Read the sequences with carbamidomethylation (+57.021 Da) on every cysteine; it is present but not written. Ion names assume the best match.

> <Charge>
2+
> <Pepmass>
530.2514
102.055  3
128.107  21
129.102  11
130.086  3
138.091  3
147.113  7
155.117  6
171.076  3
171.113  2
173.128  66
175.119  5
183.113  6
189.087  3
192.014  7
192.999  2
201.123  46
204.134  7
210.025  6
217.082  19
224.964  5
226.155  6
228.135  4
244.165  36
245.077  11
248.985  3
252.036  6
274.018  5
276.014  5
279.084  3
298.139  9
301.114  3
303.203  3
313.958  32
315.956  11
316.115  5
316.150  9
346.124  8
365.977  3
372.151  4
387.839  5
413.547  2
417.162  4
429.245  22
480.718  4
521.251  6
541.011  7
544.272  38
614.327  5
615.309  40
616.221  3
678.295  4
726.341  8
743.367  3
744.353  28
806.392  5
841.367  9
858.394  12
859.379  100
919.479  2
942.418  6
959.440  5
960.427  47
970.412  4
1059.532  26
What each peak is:
ion	m/z
imm E	102.055
y(1)-H2O	129.102
y(1)-NH3	130.086
y(1)	147.113
a(2)	173.128
b(2)-H2O	183.113
internal TD-CO	189.087
b(2)	201.123
internal TD	217.082
y(2)-H2O	226.155
y(2)	244.165
internal DE	245.077
b(3)-H2O	298.139
internal N(+0.98)GQ	301.114
internal DEA	316.115
b(3)	316.150
internal TDE	346.124
internal AN(+0.98)GQ	372.151
internal TDEA	417.162
y(4)	429.245
y(9) 2+	480.718
precursor-H2O 2+	521.251
y(5)	544.272
y(6)	615.309
y(7)-H2O	726.341
y(7)	744.353
y(8)-H2O	841.367
y(8)	859.379
y(9)-H2O	942.418
y(9)	960.427
Candidate sequences:
  VTDEAN(+0.98)GQPK [0.99]
Modified residues: deamidation on N6; Elemental formula: C43H70N12O19; Precursor mass error: +0.2 ppm; Intensity explained: 72%; Cleavages seen: 8 of 9; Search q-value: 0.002; Measured neutral mass: 1058.488 Da; Order taken from the database: G7-Q8

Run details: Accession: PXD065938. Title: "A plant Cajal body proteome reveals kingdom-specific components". Sampled organism(s): Nicotiana benthamiana. Sample conditions: material: leaf nuclear fractions and isolated Cajal bodies; extract: fluorescence-activated sorted nuclei and particles, crosslink reversed; method: label-free, Orbitrap Exploris 480, top20 HCD; pooled peak list. The proteins were cleaved with trypsin. The software merged each recognised isotope cluster into one peak at charge 1.